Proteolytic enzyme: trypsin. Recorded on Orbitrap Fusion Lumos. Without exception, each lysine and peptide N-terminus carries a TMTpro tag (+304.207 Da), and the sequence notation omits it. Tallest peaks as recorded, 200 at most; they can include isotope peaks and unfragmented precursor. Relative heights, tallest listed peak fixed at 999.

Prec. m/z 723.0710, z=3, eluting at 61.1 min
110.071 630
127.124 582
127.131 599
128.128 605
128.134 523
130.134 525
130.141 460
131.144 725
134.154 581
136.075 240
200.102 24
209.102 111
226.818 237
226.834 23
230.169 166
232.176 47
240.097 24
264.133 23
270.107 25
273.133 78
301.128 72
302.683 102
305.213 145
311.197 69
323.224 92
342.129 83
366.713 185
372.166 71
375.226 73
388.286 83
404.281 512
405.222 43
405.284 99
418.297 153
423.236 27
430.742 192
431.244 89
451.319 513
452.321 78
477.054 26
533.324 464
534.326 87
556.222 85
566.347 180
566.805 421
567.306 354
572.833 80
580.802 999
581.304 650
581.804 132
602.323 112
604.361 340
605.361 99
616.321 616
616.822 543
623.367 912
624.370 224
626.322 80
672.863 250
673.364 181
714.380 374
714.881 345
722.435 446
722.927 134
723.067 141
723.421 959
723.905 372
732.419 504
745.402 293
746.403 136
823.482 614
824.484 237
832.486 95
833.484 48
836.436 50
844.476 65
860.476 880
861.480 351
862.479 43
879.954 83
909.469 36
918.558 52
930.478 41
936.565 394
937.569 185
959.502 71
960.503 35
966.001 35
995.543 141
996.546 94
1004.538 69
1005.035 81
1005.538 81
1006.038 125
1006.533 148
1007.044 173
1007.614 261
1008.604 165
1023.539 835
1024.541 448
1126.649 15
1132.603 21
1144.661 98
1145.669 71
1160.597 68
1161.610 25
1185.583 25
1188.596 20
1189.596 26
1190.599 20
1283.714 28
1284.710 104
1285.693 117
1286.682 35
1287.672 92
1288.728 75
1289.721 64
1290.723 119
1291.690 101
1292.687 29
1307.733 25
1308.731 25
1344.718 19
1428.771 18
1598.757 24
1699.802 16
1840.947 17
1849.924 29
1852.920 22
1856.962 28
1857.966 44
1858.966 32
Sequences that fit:
1. LDAQQYHALTVGDK: 99%
Mods: only the fixed ones; Elemental formula: C84[13C]14H157N21[15N]4O29; Calculated monoisotopic mass: 2166.1930 Da; Intensity explained: 69%
Annotated peaks: 110.071 [imm. H] | 127.124 [reporter] | 127.131 [reporter] | 128.128 [reporter] | 128.134 [reporter] | 130.134 [reporter] | 130.141 [reporter] | 131.144 [reporter] | 134.154 [reporter] | 136.075 [imm. Y] | 200.102 [int(AQ)] | 209.102 [int(HA)] | 273.133 [int(YH-CO)] | 301.128 [int(YH)] | 305.213 [intact tag] | 372.166 [int(YHA)] | 418.297 [b_1+] | 423.236 [int(HALT)] | 451.319 [y_1+] | 452.321 [y_1+ isotope] | 533.324 [b_2+] | 534.326 [b_2+ isotope] | 566.347 [y_2+] | 572.833 [y_8++] | 580.802 [b_7++] | 581.304 [b_7++ isotope] | 581.804 [b_7++ 2nd isotope] | 604.361 [b_3+] | 605.361 [b_3+ isotope] | 616.321 [b_8++] | 616.822 [b_8++ isotope] | 623.367 [y_3+] | 624.370 [y_3+ isotope] | 672.863 [b_9++] | 673.364 [b_9++ isotope] | 714.380 [b_10-H2O++] | 714.881 [b_10-H2O++ isotope] | 723.067 [p+++] | 732.419 [b_4+] | 823.482 [y_5+] | 824.484 [y_5+ isotope] | 832.486 [a_5+] | 833.484 [a_5+ isotope] | 860.476 [b_5+] | 861.480 [b_5+ isotope] | 862.479 [b_5+ 2nd isotope] | 918.558 [y_6-H2O+] | 936.565 [y_6+] | 937.569 [y_6+ isotope] | 995.543 [a_6+] | 996.546 [a_6+ isotope] | 1023.539 [b_6+] | 1024.541 [b_6+ isotope] | 1126.649 [y_8-H2O+] | 1132.603 [a_7+] | 1144.661 [y_8+] | 1145.669 [y_8+ isotope] | 1160.597 [b_7+] | 1161.610 [b_7+ isotope] | 1307.733 [y_9+] | 1308.731 [y_9+ isotope] | 1344.718 [b_9+]